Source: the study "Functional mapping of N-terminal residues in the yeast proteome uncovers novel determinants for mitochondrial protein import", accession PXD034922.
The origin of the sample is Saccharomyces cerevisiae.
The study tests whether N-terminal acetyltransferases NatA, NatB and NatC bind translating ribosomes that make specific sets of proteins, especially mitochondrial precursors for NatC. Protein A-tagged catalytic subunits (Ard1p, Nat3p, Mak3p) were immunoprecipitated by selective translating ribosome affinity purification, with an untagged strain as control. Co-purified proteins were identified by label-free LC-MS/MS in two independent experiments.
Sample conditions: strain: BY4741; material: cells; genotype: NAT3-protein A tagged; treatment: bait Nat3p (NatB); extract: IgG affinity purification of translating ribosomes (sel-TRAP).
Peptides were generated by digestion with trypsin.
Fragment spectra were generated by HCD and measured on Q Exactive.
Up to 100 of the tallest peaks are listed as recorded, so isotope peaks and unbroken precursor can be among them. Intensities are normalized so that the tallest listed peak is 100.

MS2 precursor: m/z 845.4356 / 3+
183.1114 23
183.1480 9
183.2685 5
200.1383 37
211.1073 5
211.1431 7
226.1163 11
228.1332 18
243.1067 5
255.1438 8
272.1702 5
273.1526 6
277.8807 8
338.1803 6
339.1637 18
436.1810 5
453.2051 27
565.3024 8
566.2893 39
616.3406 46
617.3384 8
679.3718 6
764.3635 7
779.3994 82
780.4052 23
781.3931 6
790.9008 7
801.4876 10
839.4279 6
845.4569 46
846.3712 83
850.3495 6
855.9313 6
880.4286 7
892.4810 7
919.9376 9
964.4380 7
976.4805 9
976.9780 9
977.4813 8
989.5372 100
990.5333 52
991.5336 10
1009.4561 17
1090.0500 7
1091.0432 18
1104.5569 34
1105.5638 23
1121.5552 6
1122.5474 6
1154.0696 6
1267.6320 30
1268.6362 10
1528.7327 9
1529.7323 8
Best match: QVQNLLEEANKYDPIYGSSLPR
Confidence in the match: 0.99
Other contenders: nothing close
PTMs: none
Explained intensity: 73%
Bond coverage: 12 of 21
Protein's organism: Saccharomyces cerevisiae
Residues the ladder does not order: Q1-V2, N4-L5, A9-K11, G17-L20, P21-R22
What each peak is: 272.1702 y2, 616.3406 y6, 779.3994 y7, 892.4810 y8, 989.5372 y9, 1104.5569 y10, 1267.6320 y11, 790.9008 y14^2+, 919.9376 y16^2+, 976.4805 y17^2+, 1090.0500 y19^2+, 1154.0696 y20^2+, 228.1332 b2, 255.1438 y2-NH3, 211.1073 b2-NH3, 338.1803 b3-H2O, 339.1637 b3-NH3, 453.2051 b4-NH3, 565.3024 b5-H2O, 566.2893 b5-NH3, 679.3718 b6-NH3, 1121.5552 b10-H2O, 1528.7327 b13-NH3, 764.3635 b13-H2O^2+, 200.1383 a2, 839.4279 precursor-H2O^3+, 183.1480 internal-PI-CO, 211.1431 internal-PI, 243.1067 internal-QN, 617.3384 y6 isotope, 780.4052 y7 isotope, 976.9780 y17^2+ isotope, 977.4813 y17^2+ 2nd isotope, 990.5333 y9 isotope, 991.5336 y9 2nd isotope, 1105.5638 y10 isotope, 1268.6362 y11 isotope, 1529.7323 b13-NH3 isotope